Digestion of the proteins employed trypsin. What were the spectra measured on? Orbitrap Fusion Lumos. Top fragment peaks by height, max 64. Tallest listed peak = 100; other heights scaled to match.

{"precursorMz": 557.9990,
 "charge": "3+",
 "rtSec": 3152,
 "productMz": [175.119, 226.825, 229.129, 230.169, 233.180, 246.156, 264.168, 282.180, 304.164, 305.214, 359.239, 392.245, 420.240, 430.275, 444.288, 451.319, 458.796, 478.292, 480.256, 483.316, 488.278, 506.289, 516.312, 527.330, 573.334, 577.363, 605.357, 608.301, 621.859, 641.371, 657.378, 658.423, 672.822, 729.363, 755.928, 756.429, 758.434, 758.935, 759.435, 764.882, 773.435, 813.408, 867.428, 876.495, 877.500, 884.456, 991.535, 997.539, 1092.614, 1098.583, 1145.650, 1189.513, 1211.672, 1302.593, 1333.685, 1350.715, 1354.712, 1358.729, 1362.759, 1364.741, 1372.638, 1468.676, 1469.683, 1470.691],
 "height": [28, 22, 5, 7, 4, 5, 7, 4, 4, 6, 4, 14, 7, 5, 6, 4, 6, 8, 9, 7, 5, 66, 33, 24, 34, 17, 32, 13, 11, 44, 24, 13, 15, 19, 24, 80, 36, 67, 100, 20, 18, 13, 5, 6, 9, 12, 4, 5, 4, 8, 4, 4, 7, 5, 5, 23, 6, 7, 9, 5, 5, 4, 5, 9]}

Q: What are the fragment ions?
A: 175.119 y1, 246.156 y2, 359.239 y3, 430.275 y4, 527.330 y5, 264.168 y5(2+), 641.371 y6, 884.456 y8, 997.539 y9, 1098.583 y10, 1211.672 y11, 458.796 b5(2+), 516.312 b6(2+), 1145.650 b7, 573.334 b7(2+), 621.859 b8(2+), 657.378 b9(2+), 229.129 y2-NH3, 867.428 y8-NH3, 658.423 b3-NH3, 282.180 int(PAI), 305.214 tag ion

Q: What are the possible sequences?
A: {"(+304.21)-RLTLQDNPAIAR": "very strong, 99%"}

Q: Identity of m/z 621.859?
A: m/z 621.859 is labelled b8(2+), which refers to the first 8 residues (RLTLQDNP), charge 2+.